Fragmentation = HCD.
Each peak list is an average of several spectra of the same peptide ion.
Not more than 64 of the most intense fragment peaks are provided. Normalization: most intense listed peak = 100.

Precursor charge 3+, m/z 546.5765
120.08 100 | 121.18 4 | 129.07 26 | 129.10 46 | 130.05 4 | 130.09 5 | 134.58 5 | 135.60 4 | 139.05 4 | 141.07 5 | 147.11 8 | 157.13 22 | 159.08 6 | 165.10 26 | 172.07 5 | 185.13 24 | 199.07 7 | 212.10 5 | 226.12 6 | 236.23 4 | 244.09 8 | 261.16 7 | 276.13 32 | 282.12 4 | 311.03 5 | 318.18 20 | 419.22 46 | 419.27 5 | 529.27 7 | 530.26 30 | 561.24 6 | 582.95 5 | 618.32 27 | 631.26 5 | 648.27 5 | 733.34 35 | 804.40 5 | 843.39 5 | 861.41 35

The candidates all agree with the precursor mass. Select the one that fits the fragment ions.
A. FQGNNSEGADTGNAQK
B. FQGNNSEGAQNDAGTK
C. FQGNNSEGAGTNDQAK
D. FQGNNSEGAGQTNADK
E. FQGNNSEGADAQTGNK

E (FQGNNSEGADAQTGNK). b and y ions that find a matching peak: 8 for A, 7 for B, 7 for C, 7 for D and 10 for E.

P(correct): 0.99
Explained peaks: 120.08 = imm(F); 129.07 = int GA; 129.10 = y1-H2O; 130.09 = y1-NH3; 141.07 = int TG-H2O; 147.11 = y1; 159.08 = int TG; 172.07 = int GN; 244.09 = int GAD; 261.16 = y2; 276.13 = b2; 318.18 = y3; 419.22 = y4; 529.27 = y5-H2O; 530.26 = y5-NH3; 561.24 = b5; 618.32 = y6; 648.27 = b6; 733.34 = y7; 843.39 = y9-H2O; 861.41 = y9